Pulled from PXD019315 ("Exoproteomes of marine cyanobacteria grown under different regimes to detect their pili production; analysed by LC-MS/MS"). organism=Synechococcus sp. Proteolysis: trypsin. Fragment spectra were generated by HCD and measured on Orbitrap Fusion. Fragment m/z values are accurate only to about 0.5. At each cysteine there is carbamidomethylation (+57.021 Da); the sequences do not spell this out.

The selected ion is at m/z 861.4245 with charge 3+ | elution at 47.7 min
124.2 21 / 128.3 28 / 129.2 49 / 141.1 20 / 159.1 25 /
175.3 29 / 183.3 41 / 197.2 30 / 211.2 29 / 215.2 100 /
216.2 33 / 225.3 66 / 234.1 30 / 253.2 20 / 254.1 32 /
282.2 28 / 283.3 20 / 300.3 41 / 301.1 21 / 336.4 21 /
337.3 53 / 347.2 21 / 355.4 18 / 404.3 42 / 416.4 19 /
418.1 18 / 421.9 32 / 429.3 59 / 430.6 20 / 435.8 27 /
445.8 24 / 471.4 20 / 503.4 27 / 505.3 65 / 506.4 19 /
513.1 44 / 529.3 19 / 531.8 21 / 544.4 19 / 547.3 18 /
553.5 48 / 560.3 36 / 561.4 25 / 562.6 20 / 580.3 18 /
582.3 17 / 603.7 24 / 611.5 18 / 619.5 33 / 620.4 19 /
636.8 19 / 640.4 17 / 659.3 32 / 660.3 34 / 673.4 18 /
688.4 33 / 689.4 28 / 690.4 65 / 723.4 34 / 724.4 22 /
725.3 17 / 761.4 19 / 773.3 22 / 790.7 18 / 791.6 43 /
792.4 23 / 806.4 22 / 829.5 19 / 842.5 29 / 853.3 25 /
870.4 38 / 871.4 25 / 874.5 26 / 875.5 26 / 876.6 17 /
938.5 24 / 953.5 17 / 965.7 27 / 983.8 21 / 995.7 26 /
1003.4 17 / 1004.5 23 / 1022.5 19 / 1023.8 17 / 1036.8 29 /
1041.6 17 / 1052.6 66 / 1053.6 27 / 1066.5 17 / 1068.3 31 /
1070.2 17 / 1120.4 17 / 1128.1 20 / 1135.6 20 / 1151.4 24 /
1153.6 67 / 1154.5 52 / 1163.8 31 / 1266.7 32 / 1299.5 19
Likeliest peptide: ELGM(ox)PIIM(ox)HDFITGGFTANTGLSK (confidence 0.98)
Explained intensity: 32%
Measured neutral mass: 2581.252 Da
Stretches of unproven order: E1-G3, M4-P5, I6-F11, S23-K24
Assigned peaks: y1-H2O (129.2); a2 (215.2); y2 (234.1); y5^2 (253.2); b3-H2O (282.2); b3 (300.3); y3 (347.2); y4 (404.3); y5 (505.3); y5+i (506.4); b5 (544.4); y6 (619.5); y7-NH3 (673.4); y7 (690.4); y8 (791.6); y8+i (792.4); y9 (938.5); y10 (995.7); y11 (1052.6); y11+i (1053.6); y12 (1153.6); y12+i (1154.5); y13 (1266.7)